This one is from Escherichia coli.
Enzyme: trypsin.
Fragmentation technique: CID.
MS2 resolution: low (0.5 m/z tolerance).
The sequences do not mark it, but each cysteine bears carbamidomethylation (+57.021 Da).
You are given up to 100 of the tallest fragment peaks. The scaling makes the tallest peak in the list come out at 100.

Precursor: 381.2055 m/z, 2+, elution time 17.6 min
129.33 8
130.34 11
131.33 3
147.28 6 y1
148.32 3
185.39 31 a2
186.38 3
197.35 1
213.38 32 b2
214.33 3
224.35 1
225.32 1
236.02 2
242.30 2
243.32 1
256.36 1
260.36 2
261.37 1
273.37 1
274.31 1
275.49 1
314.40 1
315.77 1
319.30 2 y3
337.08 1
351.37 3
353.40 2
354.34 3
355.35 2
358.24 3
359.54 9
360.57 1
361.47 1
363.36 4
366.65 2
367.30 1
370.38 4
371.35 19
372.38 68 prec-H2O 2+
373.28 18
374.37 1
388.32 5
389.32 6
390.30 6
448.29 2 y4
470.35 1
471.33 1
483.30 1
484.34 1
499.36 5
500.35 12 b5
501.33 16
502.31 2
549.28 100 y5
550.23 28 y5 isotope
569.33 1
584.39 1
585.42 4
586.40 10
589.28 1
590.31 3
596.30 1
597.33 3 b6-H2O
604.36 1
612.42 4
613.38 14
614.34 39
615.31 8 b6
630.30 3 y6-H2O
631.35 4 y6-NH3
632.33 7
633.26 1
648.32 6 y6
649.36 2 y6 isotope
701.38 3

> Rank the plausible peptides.
IVTEGDK (prob. 0.98)

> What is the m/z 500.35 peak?
m/z 500.35: b5, the first 5 residues (IVTEG), charge 1+.

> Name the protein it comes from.
Stationary-phase-induced ribosome-associated protein (sra, P68193), residues 23 to 29.